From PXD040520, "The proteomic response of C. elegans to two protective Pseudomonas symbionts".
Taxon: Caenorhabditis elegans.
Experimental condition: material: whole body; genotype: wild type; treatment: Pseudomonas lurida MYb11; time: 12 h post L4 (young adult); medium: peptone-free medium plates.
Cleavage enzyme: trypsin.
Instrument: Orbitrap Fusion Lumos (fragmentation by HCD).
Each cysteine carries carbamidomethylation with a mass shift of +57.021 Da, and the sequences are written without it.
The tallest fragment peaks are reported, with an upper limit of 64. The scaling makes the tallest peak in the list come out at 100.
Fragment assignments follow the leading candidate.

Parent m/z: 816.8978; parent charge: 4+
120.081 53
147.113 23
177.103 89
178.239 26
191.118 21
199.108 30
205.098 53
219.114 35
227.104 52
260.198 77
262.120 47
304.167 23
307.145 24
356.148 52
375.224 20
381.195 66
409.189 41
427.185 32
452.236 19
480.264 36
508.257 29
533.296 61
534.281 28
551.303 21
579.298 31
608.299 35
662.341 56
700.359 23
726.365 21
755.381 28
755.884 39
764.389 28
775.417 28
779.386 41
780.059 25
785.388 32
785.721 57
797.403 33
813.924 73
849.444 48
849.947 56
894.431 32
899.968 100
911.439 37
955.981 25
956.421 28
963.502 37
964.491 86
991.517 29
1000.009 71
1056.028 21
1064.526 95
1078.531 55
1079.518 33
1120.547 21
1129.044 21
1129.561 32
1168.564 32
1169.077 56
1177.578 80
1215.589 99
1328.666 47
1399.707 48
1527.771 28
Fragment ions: y1 +K (147.113); y2 +L (260.198); y3 +D (375.224); y5 +GT (533.296); y6 +E (662.341); y7 +I (775.417); y9 +ST (963.502); y10 +D (1078.531); y11 +H (1215.589); y11²⁺ (608.299); y12 +L (1328.666); y13 +A (1399.707); y13²⁺ (700.359); y14 +Q (1527.771); y14²⁺ (764.389); y15²⁺ +V (813.924); y16²⁺ +A (849.444); y17²⁺ +T (899.968); y18²⁺ +E (964.491); y19²⁺ +A (1000.009); y20²⁺ +E (1064.526); y21²⁺ +E (1129.044); y22²⁺ +P (1177.578); y22³⁺ (785.388); b2 +GF (205.098); b3 +G (262.120); b4 +F (409.189); b5 +V (508.257); b6 +A (579.298); b7 +F (726.365); b8 +A (797.403); b9 +N (911.439); y14-H2O²⁺ (755.381); y14-NH3²⁺ (755.884); y18-NH3²⁺ (955.981); y21-NH3²⁺ (1120.547); y22-H2O²⁺ (1168.564); b8-H2O (779.386); a2 (177.103); a4 (381.195); a5 (480.264); a6 (551.303); internal AF-CO (191.118); internal PE-CO (199.108); internal AF (219.114); internal PE (227.104); internal GFV (304.167); internal PEE (356.148); internal PEEA (427.185); F immonium (120.081); y22³⁺ M+1 (785.721); y16²⁺ M+1 (849.947)
Top hit: GFGFVAFANPEEAETAVQALHDSTIEGTDLK (99%)
PTMs: none; Formula: C145H218N36O50; Calculated mass: 3263.5623 Da; Precursor mass error: -0.0 ppm; Matched intensity: 87%; Bonds covered: 27 of 30; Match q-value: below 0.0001